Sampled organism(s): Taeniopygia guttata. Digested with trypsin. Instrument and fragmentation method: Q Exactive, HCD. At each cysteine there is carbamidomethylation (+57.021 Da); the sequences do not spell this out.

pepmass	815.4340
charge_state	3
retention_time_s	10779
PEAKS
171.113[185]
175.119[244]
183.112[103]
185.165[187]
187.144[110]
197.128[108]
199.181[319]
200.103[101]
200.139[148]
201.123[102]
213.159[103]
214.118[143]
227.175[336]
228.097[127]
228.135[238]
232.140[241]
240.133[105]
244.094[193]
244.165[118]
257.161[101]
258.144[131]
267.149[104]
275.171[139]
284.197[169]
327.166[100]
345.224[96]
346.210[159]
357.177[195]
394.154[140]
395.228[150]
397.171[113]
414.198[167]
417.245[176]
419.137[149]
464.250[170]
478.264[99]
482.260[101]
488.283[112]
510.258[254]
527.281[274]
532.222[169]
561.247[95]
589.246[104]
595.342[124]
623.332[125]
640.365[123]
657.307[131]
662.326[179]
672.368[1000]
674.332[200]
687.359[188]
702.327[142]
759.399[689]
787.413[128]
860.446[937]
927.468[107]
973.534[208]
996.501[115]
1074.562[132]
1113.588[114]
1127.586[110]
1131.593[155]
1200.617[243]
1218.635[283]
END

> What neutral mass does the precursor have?
Evaluating 3 × (m/z − 1.00728) gives 2443.280 Da.

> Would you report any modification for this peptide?
No modifications to list.

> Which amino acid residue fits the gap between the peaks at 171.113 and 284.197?
Observed 113.084, residue mass 113.084, matched to leucine or isoleucine (L/I).

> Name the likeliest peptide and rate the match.
GLLNEIGTESLVSGTLTSPSAAAQK
ID confidence: 99%

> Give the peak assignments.
b2 (171.113) | internal SL-H2O (183.112) | internal LV-CO (185.165) | internal LL-CO (199.181) | internal AQ (200.103) | internal LN-CO (200.139) | internal SL (201.123) | internal LV (213.159) | internal AAA (214.118) | internal LL (227.175) | internal LN (228.135) | internal NE (244.094) | y2-H2O (257.161) | y2-NH3 (258.144) | y2 (275.171) | b3 (284.197) | internal PSAA (327.166) | y3 (346.210) | internal LNE (357.177) | internal NEIG (414.198) | y4 (417.245) | y10-H2O²⁺ (478.264) | y5 (488.283) | b5-NH3 (510.258) | b5 (527.281) | b6-NH3 (623.332) | b6 (640.365) | y7 (672.368) | y8 (759.399) | y9 (860.446) | b9 (927.468) | y10 (973.534) | b10-H2O (996.501) | y12-H2O (1113.588) | b11 (1127.586) | y12 (1131.593) | y13-H2O (1200.617) | y13 (1218.635)

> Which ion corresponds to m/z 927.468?
For m/z 927.468, the assignment is b9: the first 9 residues (GLLNEIGTE), charge 1+.

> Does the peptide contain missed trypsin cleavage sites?
No.

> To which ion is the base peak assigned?
At m/z 672.368: y7, corresponding to the last 7 residues (PSAAAQK), charge 1+.

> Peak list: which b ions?
b2, b3, b5, b6, b9 and b11.